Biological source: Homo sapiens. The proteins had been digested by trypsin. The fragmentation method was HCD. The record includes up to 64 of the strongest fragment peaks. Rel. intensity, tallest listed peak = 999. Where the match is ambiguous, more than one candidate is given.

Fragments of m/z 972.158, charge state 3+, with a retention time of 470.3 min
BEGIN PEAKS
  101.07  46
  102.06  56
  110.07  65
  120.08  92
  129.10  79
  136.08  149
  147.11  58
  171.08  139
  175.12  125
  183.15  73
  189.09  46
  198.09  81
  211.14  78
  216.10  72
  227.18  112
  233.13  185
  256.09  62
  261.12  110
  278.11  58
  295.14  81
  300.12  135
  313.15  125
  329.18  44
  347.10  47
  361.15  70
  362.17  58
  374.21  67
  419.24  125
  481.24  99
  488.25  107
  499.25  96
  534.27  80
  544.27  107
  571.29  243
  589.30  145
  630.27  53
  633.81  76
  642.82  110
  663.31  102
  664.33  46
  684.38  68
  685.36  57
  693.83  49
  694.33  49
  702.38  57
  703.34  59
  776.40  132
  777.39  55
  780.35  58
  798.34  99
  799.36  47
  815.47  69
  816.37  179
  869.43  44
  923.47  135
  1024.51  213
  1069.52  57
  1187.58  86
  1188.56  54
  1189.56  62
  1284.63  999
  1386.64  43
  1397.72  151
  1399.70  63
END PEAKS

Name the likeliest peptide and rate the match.
STEPSQSVPLYNTLLPYTFLEDMIR, very high, 99%

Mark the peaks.
- y(10), 1284.63
- y(8), 1024.51
- int(PY-CO), 233.13
- b(8), 816.37
- y(11), 1397.72
- immonium Y, 136.08
- int(PLYNT), 589.30
- b(2)-H2O, 171.08
- y(7), 923.47
- b(3)-H2O, 300.12
- y(6), 776.40
- y(1), 175.12
- int(PSQ), 313.15
- y(3), 419.24
- int(LL), 227.18
- y(10)^2+, 642.82
- int(PY), 261.12
- int(PLYN), 488.25
- y(5), 663.31
- int(PSQSV), 499.25
- immonium F, 120.08
- y(9), 1187.58
- int(SQ-H2O), 198.09
- int(PSQ-H2O), 295.14
- y(4), 534.27
- int(PL), 211.14
- y(10)-H2O^2+, 633.81
- int(PL-CO), 183.15
- int(SQ), 216.10
- int(PLY), 374.21
- b(11), 1189.56
- int(PYT), 362.17
- int(YN), 278.11
- int(PLYNTL), 702.38
- immonium E, 102.06
- b(6), 630.27
- b(8)-NH3, 799.36
- b(2), 189.09
- immonium Q, 101.07
- int(NTL), 329.18
- b(13)-H2O, 1386.64

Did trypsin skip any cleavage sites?
No.

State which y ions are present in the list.
y1, y3, y4, y5, y6, y7, y8, y9, y10 and y11.